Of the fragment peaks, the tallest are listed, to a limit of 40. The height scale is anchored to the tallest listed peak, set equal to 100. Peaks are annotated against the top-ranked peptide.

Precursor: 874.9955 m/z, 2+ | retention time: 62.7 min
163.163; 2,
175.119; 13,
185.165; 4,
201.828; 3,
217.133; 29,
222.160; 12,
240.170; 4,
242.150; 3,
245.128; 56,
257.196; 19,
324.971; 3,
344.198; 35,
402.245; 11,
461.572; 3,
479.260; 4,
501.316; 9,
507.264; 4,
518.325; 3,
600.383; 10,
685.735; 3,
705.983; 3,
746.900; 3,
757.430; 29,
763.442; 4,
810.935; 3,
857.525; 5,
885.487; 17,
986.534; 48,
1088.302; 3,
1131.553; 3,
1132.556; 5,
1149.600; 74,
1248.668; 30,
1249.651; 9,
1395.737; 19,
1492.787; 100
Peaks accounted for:
| m/z | ion |
|---|---|
| 175.119 | y1+ |
| 217.133 | PF-CO internal |
| 240.170 | b2-NH3+ |
| 245.128 | PF internal |
| 257.196 | b2+ |
| 344.198 | PFV internal |
| 402.245 | y3+ |
| 501.316 | b4+ |
| 600.383 | b5+ |
| 746.900 | y13++ |
| 757.430 | y7+ |
| 763.442 | b6+ |
| 810.935 | y14++ |
| 885.487 | y8+ |
| 986.534 | y9+ |
| 1132.556 | y10-NH3+ |
| 1149.600 | y10+ |
| 1248.668 | b11+ |
| 1395.737 | y12+ |
| 1492.787 | y13+ |
Top hit: KKPFVYTQGQAVLNR
Estimated confidence: 99%
Modified residues: none; Calculated monoisotopic mass: 1747.9733 Da; Precursor mass error: +1.8 ppm; Share of listed intensity explained: 89%; Backbone bonds with an ion: 11 of 14; From protein: Aminopeptidase B (RNPEP, Q9H4A4); Organism: Homo sapiens

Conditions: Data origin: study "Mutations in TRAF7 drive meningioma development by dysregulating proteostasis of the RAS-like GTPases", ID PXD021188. organism=Homo sapiens. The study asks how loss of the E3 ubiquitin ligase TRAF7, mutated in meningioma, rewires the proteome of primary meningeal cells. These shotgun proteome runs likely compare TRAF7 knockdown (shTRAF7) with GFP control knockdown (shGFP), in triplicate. Conditions of this sample: material: primary meningeal cells; extract: tryptic digest, total proteome. Digestion of the proteins employed trypsin. Mass spectrometer used: Q Exactive HF.